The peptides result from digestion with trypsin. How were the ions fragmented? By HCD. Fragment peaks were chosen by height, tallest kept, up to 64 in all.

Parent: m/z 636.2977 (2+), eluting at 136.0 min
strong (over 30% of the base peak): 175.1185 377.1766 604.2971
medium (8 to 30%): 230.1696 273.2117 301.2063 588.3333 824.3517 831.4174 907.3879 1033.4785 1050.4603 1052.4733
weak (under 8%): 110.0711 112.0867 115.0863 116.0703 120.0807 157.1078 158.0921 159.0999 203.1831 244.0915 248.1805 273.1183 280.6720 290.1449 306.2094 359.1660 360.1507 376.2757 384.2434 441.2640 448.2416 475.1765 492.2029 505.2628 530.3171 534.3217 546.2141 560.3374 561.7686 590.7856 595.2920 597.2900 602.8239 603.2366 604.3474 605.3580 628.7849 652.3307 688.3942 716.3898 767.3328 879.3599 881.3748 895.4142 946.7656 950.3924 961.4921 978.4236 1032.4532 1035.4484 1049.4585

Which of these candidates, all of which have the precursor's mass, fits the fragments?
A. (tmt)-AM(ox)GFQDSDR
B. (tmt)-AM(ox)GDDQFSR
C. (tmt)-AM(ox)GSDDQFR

Candidate A: (tmt)-AM(ox)GFQDSDR.

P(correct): 99%
Fragment matches: p-CH4SO^2 604.2971 | y(1) 175.1185 | y(3) 377.1766 | cleaved tag 230.1696 | b(6)-CH4SO 831.4174 | a(1) 273.2117 | b(1) 301.2063 | b(8)-CH4SO 1033.4785 | y(7) 824.3517 | b(4)-CH4SO 588.3333 | y(8)-CH4SO 907.3879 | y(1)-NH3 158.0921 | imm(F) 120.0807 | b(3)-CH4SO 441.2640 | b(5)-CH4SO 716.3898 | imm(R-NH3) 112.0867 | b(2)-CH4SO 384.2434 | y(2)-NH3 273.1183 | b(3) 505.2628 | y(3)-NH3 360.1507 | y(4)-NH3 475.1765 | b(4) 652.3307 | b(6) 895.4142 | y(6) 767.3328 | y(1)-H2O 157.1078 | y(2) 290.1449 | y(3)-H2O 359.1660 | y(5)-NH3 603.2366 | y(4) 492.2029 | b(2) 448.2416